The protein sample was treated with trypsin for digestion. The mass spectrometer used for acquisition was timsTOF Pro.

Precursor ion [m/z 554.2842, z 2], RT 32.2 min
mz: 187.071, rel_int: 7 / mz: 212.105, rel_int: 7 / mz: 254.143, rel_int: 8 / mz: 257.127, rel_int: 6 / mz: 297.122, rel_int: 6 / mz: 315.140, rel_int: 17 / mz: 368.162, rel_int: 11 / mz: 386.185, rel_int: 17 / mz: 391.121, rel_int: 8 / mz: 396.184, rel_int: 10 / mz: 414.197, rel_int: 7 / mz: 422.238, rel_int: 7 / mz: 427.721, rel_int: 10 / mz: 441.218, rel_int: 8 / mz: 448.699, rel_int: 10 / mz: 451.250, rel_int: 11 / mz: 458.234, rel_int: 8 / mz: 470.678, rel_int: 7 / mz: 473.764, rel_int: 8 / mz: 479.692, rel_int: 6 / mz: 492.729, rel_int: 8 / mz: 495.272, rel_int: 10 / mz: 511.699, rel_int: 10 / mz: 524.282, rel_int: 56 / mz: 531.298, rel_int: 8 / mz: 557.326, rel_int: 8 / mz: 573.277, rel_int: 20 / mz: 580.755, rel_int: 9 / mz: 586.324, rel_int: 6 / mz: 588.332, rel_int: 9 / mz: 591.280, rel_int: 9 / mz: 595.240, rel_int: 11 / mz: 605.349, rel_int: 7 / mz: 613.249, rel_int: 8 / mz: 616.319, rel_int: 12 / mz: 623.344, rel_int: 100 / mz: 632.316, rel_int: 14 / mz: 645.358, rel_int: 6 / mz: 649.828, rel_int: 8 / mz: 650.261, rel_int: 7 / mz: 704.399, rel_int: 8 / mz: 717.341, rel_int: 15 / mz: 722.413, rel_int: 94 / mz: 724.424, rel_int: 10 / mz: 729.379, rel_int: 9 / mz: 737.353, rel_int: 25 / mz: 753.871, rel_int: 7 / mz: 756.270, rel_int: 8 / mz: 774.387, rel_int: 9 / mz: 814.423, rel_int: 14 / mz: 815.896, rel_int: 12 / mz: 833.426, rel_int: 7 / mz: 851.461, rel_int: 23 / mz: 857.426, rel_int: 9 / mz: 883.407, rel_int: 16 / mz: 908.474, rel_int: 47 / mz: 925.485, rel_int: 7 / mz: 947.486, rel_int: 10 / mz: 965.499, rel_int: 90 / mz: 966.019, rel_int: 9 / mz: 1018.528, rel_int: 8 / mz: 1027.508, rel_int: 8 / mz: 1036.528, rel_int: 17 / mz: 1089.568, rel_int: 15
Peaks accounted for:
mz,ion
187.071,internal GE
257.127,b4
368.162,b5-H2O
524.282,y4
605.349,y5-H2O
623.344,y5
704.399,y6-H2O
722.413,y6
814.423,b9-H2O
851.461,y7
908.474,y8
947.486,y9-H2O
965.499,y9
1018.528,y10-H2O
1036.528,y10
First choice: AAGGEVVTFTR
Confidence: very strong
Precursor mass error: -16.4 ppm; Intensity explained: 51%; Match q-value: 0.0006; Precursor neutral mass: 1106.554 Da